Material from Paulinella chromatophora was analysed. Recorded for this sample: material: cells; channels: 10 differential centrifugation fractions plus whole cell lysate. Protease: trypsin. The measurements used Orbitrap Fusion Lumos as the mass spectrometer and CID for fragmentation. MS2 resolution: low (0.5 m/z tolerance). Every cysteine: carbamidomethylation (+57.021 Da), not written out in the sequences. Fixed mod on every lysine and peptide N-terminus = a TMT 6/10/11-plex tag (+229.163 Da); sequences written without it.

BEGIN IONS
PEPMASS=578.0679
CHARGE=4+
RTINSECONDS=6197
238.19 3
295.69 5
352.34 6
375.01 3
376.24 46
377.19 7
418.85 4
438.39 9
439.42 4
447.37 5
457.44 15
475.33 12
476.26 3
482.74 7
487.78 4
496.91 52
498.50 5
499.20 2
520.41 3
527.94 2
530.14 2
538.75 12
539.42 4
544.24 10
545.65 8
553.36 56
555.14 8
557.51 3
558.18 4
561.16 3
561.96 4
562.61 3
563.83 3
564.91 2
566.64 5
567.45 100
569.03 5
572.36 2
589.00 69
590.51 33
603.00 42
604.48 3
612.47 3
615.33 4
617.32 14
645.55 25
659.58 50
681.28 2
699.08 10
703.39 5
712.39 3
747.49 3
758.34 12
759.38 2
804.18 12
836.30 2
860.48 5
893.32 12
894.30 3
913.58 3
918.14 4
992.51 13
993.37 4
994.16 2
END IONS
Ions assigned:
567.45,y8^2
589.00,b9^2
553.36,b8^2
496.91,b7^2
659.58,y10^2
376.24,y1
603.00,y9^2
590.51,y3
457.44,y6^2 or y2-H2O
617.32,b10^2
992.51,b7
893.32,b6
538.75,y7^2
804.18,b13^2
475.33,y2
699.08,b11^2
544.24,b8-H2O^2
377.19,y1+i
703.39,y4
993.37,b7+i
894.30,b6+i
476.26,y2+i
913.58,y6
572.36,y3-H2O
836.30,b5
ID: ETCESGVIAGYPLIDVK 0.99
Elemental formula: C97[13C]8H171N21[15N]2O32S
Mass error: +1.5 ppm
Bonds covered: 11 of 16
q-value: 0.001
Protein: Elongation factor G, mitochondrial (fus, B1X4W7)
Measured neutral mass: 2308.242 Da
Order not shown by the fragments: E1-S5, P12-L13